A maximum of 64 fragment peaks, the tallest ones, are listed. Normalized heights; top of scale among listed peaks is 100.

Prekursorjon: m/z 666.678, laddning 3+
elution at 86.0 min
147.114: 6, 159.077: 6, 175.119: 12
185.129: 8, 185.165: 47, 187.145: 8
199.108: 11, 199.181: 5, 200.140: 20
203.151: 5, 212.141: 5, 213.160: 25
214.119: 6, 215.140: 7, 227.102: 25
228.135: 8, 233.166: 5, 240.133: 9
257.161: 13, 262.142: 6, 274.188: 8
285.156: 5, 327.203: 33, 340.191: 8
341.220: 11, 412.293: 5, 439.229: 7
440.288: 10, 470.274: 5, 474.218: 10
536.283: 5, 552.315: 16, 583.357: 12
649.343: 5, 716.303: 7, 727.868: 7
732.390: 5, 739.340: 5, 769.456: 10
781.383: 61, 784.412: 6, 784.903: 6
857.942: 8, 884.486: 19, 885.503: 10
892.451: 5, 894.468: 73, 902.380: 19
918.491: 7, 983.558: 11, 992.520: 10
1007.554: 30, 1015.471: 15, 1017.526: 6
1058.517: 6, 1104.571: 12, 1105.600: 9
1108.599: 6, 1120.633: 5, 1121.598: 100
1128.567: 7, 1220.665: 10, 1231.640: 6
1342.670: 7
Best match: (cam)-VTEGLVDVILYHQPDDK (prob. 0.35)
Measured neutral mass: 1997.012 Da
Assignments:
147.114  y(1) +K
262.142  y(2) +D
474.218  y(4) +PD
739.340  y(6) +HQ
1015.471  y(8) +LY
1128.567  y(9) +I
1342.670  y(11) +DV
983.558  b(9)
240.133  b(2)-H2O

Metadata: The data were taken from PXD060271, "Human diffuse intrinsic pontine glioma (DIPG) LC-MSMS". Sample: Homo sapiens. Recorded for this sample: material: cells; extract: anti-Flag immunoprecipitation. Proteins were cut into peptides with trypsin. Recorded with HCD fragmentation (instrument: Q Exactive HF).